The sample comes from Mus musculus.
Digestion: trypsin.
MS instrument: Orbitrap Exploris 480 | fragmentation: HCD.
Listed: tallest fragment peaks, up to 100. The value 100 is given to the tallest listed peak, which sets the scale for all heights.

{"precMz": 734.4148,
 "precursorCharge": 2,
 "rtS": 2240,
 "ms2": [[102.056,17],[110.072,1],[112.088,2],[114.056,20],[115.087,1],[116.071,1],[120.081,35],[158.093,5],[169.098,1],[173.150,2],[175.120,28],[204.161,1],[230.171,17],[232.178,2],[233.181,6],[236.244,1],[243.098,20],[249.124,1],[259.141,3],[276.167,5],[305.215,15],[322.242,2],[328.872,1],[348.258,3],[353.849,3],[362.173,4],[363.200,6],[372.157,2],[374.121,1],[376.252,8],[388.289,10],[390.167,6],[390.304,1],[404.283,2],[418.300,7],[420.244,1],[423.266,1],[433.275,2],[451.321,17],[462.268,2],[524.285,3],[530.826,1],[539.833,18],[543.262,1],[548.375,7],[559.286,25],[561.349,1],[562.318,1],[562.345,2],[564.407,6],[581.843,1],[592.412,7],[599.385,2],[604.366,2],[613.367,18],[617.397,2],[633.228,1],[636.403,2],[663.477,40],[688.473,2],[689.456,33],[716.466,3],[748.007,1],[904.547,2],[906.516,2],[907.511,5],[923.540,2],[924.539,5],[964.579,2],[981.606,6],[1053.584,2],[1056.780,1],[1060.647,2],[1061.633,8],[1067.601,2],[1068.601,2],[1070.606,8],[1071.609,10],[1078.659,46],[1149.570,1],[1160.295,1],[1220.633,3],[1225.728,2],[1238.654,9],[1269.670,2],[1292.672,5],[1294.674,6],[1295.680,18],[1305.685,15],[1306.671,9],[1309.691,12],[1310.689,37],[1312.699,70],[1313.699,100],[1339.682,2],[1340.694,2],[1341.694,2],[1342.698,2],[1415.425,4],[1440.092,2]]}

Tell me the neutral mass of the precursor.
Neutral mass: 1466.815 Da; formula: (m/z − 1.00728) × 2.

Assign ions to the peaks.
{"175.120": "y1", "276.167": "y2", "363.200": "y3", "462.268": "y4", "981.606": "y6", "1078.659": "y7", "539.833": "y7^2", "1225.728": "y8", "613.367": "y8^2", "114.056": "b1", "243.098": "b2", "390.167": "b3", "158.093": "y1-NH3", "259.141": "y2-NH3", "964.579": "y6-NH3", "1060.647": "y7-H2O", "1061.633": "y7-NH3", "530.826": "y7-H2O^2", "604.366": "y8-H2O^2", "372.157": "b3-H2O", "362.173": "a3", "599.385": "int. PSK(+304.21)-H2O", "617.397": "int. PSK(+304.21)", "716.466": "int. PSK(+304.21)V", "904.547": "int. PSK(+304.21)VST", "102.056": "imm(E)", "112.088": "imm(R-NH3)", "120.081": "imm(F)", "305.215": "tag ion"}

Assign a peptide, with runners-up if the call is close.
* (+42.01)-AEFPSK(+304.21)VSTR - 0.99

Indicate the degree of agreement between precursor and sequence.
The calculated m/z is 734.4100, so the error is +6.6 ppm.

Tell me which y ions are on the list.
y1, y2, y3, y4, y6, y7 and y8.

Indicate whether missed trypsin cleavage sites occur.
The missed-cleavage count is 1, with no cut after K6.